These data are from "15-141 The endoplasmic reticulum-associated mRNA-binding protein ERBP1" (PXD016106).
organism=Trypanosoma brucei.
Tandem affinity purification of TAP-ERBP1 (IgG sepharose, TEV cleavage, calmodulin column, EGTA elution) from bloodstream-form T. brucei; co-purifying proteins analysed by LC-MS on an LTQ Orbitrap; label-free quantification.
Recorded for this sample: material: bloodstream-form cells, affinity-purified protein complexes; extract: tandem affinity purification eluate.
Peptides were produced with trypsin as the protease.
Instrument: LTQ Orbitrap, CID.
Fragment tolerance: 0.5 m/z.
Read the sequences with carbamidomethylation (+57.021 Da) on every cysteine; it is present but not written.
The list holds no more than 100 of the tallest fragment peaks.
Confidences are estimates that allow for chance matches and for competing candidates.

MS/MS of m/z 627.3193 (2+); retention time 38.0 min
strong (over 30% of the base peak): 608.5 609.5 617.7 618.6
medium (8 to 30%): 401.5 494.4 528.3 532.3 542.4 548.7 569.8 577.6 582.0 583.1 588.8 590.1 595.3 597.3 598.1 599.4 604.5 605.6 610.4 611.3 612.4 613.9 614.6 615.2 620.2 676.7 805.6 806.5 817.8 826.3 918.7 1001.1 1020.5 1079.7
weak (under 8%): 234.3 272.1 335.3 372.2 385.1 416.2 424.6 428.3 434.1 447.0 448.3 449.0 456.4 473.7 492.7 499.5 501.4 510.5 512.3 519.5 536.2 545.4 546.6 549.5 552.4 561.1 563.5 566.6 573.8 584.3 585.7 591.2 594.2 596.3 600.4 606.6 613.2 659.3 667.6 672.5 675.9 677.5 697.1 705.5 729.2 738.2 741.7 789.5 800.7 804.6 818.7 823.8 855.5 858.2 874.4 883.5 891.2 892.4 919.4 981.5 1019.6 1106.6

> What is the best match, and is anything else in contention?
M[+15.9949]STELVEITSK (confidence 99%)

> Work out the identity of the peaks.
y2 at 234.3, y3 at 335.3, y5 at 577.6, parent-H2O++ at 618.6, y6 at 676.7, b7 at 806.5, y8 at 918.7, b9 at 1020.5

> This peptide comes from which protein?
Clathrin heavy chain (Tb10.70.0830, Q38B01), residues 941 to 951.

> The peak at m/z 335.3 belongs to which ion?
The signal at m/z 335.3 is annotated y3: the last 3 residues (TSK), charge 1+.